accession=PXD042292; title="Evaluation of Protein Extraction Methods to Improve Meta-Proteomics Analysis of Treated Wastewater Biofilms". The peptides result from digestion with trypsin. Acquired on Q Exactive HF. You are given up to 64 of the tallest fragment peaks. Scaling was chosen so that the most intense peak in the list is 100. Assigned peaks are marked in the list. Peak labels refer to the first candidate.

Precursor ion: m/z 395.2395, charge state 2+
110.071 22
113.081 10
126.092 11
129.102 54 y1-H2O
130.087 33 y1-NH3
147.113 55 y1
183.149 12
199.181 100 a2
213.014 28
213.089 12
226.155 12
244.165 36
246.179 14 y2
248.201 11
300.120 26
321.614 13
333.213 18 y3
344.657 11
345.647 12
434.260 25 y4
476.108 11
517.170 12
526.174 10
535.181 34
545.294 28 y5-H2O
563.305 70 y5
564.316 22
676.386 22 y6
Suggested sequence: LIETSVK
Conf.: 0.99
Mods: none | Elemental formula: C35H64N8O12 | Calculated monoisotopic mass: 788.4644 Da | Error: +0.1 ppm | Bonds covered: 6 of 6 | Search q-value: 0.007